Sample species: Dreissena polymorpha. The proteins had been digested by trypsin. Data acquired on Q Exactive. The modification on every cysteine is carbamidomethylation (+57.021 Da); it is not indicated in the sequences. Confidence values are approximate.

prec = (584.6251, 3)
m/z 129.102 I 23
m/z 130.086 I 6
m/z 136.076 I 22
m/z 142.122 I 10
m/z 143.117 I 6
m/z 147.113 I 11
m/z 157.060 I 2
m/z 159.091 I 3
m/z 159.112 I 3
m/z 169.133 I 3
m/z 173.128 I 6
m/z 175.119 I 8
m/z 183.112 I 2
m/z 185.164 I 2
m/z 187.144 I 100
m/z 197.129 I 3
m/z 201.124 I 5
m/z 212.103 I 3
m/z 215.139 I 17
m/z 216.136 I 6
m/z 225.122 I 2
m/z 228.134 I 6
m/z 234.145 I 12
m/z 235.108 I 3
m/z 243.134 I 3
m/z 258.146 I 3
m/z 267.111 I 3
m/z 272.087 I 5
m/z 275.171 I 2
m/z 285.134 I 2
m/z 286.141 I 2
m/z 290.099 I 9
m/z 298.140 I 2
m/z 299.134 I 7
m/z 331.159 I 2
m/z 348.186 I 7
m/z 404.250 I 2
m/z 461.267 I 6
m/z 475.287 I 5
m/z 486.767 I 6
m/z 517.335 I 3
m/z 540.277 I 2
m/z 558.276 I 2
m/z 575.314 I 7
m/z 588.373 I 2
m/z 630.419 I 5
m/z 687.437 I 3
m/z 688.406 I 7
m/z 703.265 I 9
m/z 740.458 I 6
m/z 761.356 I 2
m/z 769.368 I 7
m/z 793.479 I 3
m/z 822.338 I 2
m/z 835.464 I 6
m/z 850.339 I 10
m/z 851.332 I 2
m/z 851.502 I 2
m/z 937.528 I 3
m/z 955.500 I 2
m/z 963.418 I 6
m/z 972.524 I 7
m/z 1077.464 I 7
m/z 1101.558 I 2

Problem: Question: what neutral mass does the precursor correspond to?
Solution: The value is 1750.853 Da, the product of (m/z − 1.00728) and 3.

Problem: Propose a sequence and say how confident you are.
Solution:
  TISSDFEHFINLNSK (0.99)

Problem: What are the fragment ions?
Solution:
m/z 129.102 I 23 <y1-18>
m/z 130.086 I 6 <y1-17>
m/z 136.076 I 22 <unknown>
m/z 142.122 I 10 <unknown>
m/z 143.117 I 6 <unknown>
m/z 147.113 I 11 <y1>
m/z 157.060 I 2 <unknown>
m/z 159.091 I 3 <unknown>
m/z 159.112 I 3 <unknown>
m/z 169.133 I 3 <unknown>
m/z 173.128 I 6 <int. IS-28>
m/z 175.119 I 8 <unknown>
m/z 183.112 I 2 <int. IS-18>
m/z 185.164 I 2 <unknown>
m/z 187.144 I 100 <a2>
m/z 197.129 I 3 <b2-18>
m/z 201.124 I 5 <int. IS>
m/z 212.103 I 3 <unknown>
m/z 215.139 I 17 <b2>
m/z 216.136 I 6 <y2-18>
m/z 225.122 I 2 <unknown>
m/z 228.134 I 6 <int. IN>
m/z 234.145 I 12 <y2>
m/z 235.108 I 3 <unknown>
m/z 243.134 I 3 <unknown>
m/z 258.146 I 3 <unknown>
m/z 267.111 I 3 <unknown>
m/z 272.087 I 5 <int. SSD-18>
m/z 275.171 I 2 <unknown>
m/z 285.134 I 2 <int. HF>
m/z 286.141 I 2 <unknown>
m/z 290.099 I 9 <int. SSD>
m/z 298.140 I 2 <unknown>
m/z 299.134 I 7 <unknown>
m/z 331.159 I 2 <y3-17>
m/z 348.186 I 7 <y3>
m/z 404.250 I 2 <unknown>
m/z 461.267 I 6 <y4>
m/z 475.287 I 5 <unknown>
m/z 486.767 I 6 <y8(2+)>
m/z 517.335 I 3 <unknown>
m/z 540.277 I 2 <unknown>
m/z 558.276 I 2 <unknown>
m/z 575.314 I 7 <y5>
m/z 588.373 I 2 <unknown>
m/z 630.419 I 5 <unknown>
m/z 687.437 I 3 <unknown>
m/z 688.406 I 7 <y6>
m/z 703.265 I 9 <unknown>
m/z 740.458 I 6 <unknown>
m/z 761.356 I 2 <unknown>
m/z 769.368 I 7 <y13(2+)>
m/z 793.479 I 3 <unknown>
m/z 822.338 I 2 <unknown>
m/z 835.464 I 6 <y7>
m/z 850.339 I 10 <unknown>
m/z 851.332 I 2 <unknown>
m/z 851.502 I 2 <unknown>
m/z 937.528 I 3 <unknown>
m/z 955.500 I 2 <y8-17>
m/z 963.418 I 6 <unknown>
m/z 972.524 I 7 <y8>
m/z 1077.464 I 7 <unknown>
m/z 1101.558 I 2 <y9>

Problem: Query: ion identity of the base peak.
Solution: What appears at m/z 187.144 is a2, namely the first 2 residues (TI), charge 1+, minus CO.

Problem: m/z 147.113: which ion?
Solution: At m/z 147.113: y1, corresponding to the last residue (K), charge 1+.

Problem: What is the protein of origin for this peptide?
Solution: Cullin family profile domain-containing protein (DPMN_136674, A0A9D4G178), residues 366 to 380.

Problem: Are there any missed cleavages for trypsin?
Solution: No, none.